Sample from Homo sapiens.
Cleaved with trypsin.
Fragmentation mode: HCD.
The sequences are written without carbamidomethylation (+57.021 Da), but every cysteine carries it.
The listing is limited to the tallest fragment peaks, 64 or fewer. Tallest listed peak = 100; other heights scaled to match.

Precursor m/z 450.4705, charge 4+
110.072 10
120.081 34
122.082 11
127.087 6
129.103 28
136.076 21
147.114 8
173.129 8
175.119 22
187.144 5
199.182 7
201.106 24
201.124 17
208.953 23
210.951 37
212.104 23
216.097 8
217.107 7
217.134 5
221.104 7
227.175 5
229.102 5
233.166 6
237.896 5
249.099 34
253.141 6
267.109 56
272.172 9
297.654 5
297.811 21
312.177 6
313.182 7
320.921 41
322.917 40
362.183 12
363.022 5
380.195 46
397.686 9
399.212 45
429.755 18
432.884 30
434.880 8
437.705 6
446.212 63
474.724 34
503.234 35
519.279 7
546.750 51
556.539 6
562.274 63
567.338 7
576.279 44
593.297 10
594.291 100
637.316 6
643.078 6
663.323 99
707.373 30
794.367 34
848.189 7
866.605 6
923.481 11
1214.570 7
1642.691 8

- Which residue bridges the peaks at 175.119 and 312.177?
  The step is 137.058; histidine (H) has residue mass 137.059 and matches it.

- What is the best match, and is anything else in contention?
  EHLVN(deam)ISGGPMTYSHR (prob. 0.99)

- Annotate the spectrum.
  {"b5": 594.291, "y5": 663.323, "y4": 562.274, "y7 2+": 446.212, "b2": 267.109, "y10 2+": 546.750, "b3": 380.195, "y3": 399.212, "b5-H2O": 576.279, "y9 2+": 503.234, "y6": 794.367, "b2-H2O": 249.099, "y8 2+": 474.724, "b6": 707.373, "int PM-CO": 201.106, "int GGP": 212.104, "y1": 175.119, "imm. Y": 136.076, "y7 3+": 297.811, "int IS": 201.124, "b3-H2O": 362.183, "imm. H": 110.072, "y6 2+": 397.686, "int IS-CO": 173.129, "y2": 312.177, "int PM": 229.102}

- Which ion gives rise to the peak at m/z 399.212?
  m/z 399.212 = y3; the last 3 residues (SHR), charge 1+.

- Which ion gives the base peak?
  At m/z 594.291: b5, corresponding to the first 5 residues (EHLVN), charge 1+.

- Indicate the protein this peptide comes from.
  Carbonic anhydrase-related protein 10 (CA10, Q9NS85), residues 112 to 127.

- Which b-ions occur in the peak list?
  b2, b3, b5 and b6.